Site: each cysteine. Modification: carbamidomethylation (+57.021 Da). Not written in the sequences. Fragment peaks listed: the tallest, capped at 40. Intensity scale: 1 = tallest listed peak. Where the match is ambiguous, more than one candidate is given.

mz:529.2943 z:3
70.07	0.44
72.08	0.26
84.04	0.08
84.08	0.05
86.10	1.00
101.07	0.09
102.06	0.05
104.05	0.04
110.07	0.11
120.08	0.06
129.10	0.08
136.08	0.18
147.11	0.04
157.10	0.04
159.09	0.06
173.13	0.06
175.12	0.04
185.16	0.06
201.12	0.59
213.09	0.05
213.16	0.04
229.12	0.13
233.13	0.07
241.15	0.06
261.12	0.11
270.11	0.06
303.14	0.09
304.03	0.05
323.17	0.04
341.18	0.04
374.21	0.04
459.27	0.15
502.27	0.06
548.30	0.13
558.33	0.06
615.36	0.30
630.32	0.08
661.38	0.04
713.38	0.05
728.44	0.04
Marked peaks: 175.12 (y1+) | 459.27 (y4+) | 558.33 (y5+) | 615.36 (y6+) | 728.44 (y7+) | 229.12 (b2+) | 201.12 (a2+) | 129.10 (int(GV-CO)) | 157.10 (int(GV)) | 233.13 (int(PY-CO)) | 261.12 (int(PY)) | 374.21 (int(LPY)) | 502.27 (int(PYLQ)) | 630.32 (int(PYLQQ)) | 70.07 (imm. P) | 72.08 (imm. V) | 84.04 (imm. Q-NH3) | 86.10 (imm. L/I) | 101.07 (imm. Q) | 136.08 (imm. Y)
Putative peptide: DLPYLQQLGVNAVR
P(correct): 0.90
Lower-ranked matches: none found
Formula: C71H116N20O21
Calculated monoisotopic mass: 1584.8624 Da
Share of listed intensity explained: 77%
Order not fixed by the main ion series: D1-L2, P3-Q7, N11-V13

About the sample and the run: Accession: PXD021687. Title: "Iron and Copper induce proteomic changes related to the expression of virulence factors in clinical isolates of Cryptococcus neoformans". Sample species: Cryptococcus neoformans VNI. The sample: strain: clinical isolate 2807 (VNI); material: cytoplasmic protein extract of yeast cells; medium: minimal medium. Digestion of the proteins employed trypsin. Spectrometer: Q Exactive HF.